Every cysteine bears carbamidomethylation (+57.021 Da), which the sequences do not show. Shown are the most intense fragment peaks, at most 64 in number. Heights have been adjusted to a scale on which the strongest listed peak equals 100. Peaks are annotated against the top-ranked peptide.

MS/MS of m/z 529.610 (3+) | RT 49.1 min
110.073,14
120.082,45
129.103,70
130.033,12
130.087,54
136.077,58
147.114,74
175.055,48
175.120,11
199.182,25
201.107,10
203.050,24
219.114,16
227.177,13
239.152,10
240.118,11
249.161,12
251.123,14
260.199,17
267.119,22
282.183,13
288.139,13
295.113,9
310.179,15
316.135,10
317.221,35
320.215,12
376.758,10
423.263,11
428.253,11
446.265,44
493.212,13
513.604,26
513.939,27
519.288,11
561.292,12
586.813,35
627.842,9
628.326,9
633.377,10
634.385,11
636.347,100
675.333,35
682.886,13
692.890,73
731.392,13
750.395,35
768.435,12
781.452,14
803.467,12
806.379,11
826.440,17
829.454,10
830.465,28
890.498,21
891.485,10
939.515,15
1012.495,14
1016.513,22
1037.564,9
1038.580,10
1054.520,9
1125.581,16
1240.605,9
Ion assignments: 147.11 y1 +K, 260.20 y2 +L, 317.22 y3 +G, 446.27 y4 +E, 561.29 y5 +D, 675.33 y6 +N, 806.38 y7 +M, 1016.51 y9 +PL, 586.81 y10^2 +R, 636.35 y11^2 +V, 692.89 y12^2 +L, 203.05 b1 +(ac)-C, 316.14 b2 +L, 781.45 b6, 129.10 y1-H2O, 130.09 y1-NH3, 428.25 y4-H2O, 175.06 a1, 288.14 a2
Interpretation: (ac)-CLVRPLMNDEGLK
Confidence: near certain, 99%
Elemental formula: C67H115N19O21S2 | Calculated monoisotopic mass: 1585.7956 Da | Matched intensity: 50% | Backbone bonds with an ion: 11 of 12 | Protein match: Aldehyde dehydrogenase, dimeric NADP-preferring (ALDH3A1, P30838) | Location: 428-440 | Protein's organism: Homo sapiens | Neutral mass: 1585.808 Da | Stretches of unproven order: P5-L6

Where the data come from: The sample analysed here came from Homo sapiens. Fragmented by HCD.